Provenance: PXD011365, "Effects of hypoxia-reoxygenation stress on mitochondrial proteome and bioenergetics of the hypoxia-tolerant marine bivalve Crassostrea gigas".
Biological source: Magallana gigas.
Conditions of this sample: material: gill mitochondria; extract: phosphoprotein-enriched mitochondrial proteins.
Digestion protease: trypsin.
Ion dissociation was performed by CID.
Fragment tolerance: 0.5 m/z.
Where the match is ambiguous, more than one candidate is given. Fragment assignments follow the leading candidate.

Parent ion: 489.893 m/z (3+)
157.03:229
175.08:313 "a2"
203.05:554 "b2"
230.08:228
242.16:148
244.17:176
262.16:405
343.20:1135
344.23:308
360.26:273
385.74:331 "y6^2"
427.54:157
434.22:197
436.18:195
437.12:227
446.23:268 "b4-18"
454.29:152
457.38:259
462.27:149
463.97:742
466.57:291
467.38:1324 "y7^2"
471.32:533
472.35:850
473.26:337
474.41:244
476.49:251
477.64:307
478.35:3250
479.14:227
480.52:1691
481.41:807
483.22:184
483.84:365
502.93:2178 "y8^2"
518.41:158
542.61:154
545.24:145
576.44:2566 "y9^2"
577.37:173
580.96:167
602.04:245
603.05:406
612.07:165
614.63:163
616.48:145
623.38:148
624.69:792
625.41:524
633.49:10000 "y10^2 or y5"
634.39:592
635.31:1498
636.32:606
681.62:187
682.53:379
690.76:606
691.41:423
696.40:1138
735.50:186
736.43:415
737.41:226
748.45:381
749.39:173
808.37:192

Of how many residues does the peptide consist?
The peptide is 12 residues long.

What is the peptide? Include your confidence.
SDNFAYHC[+57.0215]VLNK
Confidence in the match: 99%

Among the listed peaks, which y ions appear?
y6, y7, y8 and y9.

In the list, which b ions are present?
b2.